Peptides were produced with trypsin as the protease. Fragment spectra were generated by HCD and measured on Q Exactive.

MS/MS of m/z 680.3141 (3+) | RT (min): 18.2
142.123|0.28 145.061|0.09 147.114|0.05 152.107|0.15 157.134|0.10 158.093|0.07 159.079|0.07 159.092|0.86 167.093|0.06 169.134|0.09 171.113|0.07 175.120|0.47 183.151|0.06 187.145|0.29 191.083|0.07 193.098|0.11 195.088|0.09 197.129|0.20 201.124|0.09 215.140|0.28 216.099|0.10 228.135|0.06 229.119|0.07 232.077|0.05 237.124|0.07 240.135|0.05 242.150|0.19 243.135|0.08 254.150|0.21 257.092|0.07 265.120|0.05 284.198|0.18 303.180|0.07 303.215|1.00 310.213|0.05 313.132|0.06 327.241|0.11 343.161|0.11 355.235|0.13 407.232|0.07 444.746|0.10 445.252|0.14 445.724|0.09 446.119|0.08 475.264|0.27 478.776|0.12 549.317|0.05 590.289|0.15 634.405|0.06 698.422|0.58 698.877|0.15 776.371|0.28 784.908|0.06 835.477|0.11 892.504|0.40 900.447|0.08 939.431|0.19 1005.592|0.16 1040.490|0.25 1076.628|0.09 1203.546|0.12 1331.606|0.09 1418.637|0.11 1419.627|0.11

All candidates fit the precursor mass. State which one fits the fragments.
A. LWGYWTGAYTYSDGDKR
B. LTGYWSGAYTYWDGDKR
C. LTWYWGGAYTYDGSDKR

Candidate B.

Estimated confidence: 99%
Ion assignments: y2 (303.215), Imm-W (159.092), y1 (175.120), a2 (187.145), y6 (776.371), b2 (215.140), y4 (475.264), y8 (1040.490), b3-H2O (254.150), b2-H2O (197.129), y7 (939.431), y5 (590.289), y9 (1203.546), y12 (1418.637), int(SGA) (216.099), y11 (1331.606), int(SG) (145.061), int(YT-CO) (237.124), y1-NH3 (158.093), int(TG) (159.079), int(YT) (265.120)